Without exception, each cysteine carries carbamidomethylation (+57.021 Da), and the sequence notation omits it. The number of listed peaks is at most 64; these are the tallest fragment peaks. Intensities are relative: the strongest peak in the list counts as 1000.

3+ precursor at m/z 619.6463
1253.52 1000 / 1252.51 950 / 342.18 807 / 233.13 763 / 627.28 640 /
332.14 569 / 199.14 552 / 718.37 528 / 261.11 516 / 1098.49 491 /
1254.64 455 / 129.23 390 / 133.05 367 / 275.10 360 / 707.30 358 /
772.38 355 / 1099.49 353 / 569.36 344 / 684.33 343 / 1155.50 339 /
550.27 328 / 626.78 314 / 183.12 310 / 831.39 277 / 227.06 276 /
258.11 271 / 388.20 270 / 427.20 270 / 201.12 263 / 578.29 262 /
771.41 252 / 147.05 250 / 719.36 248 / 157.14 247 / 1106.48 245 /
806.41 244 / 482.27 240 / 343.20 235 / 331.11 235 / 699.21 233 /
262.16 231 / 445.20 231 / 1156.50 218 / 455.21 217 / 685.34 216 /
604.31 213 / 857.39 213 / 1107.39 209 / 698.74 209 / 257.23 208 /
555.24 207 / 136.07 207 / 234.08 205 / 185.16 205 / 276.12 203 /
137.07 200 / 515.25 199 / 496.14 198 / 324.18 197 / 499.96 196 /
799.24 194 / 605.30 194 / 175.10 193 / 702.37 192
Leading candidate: IFALCPGPTESDFFKK
Estimated confidence: almost certain
Formula: C87H129N19O24S
Monoisotopic mass: 1855.9179 Da
Mass error: -0.4 ppm
Matched intensity: 45%
Backbone bonds with an ion: 12 of 15
Protein: Short-chain dehydrogenase/reductase SDR (Tery_1795, Q114M0)
Taxon: Trichodesmium erythraeum
Measured neutral mass: 1855.917 Da
Order not fixed by the main ion series: I1-F2, P8-E10
Labelled peaks:
- y1, 147.05
- y2, 275.10
- y4, 569.36
- y5, 684.33
- y6, 771.41
- y9, 1098.49
- y9(2+), 550.27
- y10, 1155.50
- y11, 1252.51
- y11(2+), 627.28
- y12(2+), 707.30
- y14(2+), 799.24
- b2, 261.11
- b3, 332.14
- b4, 445.20
- b6, 702.37
- b13(2+), 718.37
- y2-H2O, 257.23
- y2-NH3, 258.11
- b4-H2O, 427.20
- a2, 233.13
- y10(2+) or b11-H2O(2+), 578.29
- y9 isotope, 1099.49
- y10 isotope, 1156.50

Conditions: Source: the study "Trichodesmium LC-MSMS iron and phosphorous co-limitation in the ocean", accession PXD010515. Material from Trichodesmium erythraeum IMS101 was analysed. Protease: trypsin. The instrument in this experiment was Orbitrap Fusion. Fragment tolerance: 0.5 m/z.